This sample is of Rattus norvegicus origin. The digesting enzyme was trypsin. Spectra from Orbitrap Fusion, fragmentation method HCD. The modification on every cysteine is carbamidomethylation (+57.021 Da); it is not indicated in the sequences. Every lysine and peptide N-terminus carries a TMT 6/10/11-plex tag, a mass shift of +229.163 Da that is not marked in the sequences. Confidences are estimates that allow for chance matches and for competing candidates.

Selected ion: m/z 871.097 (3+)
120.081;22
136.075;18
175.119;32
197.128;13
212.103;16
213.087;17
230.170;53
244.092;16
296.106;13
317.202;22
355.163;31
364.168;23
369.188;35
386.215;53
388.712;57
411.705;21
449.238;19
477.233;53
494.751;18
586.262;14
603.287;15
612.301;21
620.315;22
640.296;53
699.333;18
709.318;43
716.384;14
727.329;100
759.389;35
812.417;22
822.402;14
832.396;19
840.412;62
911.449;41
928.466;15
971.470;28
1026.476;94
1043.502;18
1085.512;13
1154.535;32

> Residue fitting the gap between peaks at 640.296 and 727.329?
That is a gap of 87.033, so it matches serine (S) (residue mass 87.032).

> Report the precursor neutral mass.
M = (m/z − 1.00728) × 3 = 2610.269 Da.

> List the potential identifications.
SCYSLADQLELNPDFSRPNR 99%

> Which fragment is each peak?
b4	727.329
b7	1026.476
b5	840.412
y6++	388.712
intact tag	230.170
b2	477.233
b3	640.296
y3	386.215
b4-H2O	709.318
b6	911.449
y6-NH3	759.389
y3-NH3	369.188
y1	175.119
b8	1154.535
y8-NH3	971.470
b1	317.202
a5	812.417
immonium F	120.081
a3	612.301
a2	449.238
immonium Y	136.075
a4	699.333
y8++	494.751
internal PD	213.087
internal DQ	244.092
internal NP	212.103
internal PDFSR	603.287
b5-H2O	822.402
y9-NH3	1085.512

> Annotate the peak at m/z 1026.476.
m/z 1026.476 is due to b7, that is, the first 7 residues (SCYSLAD), charge 1+.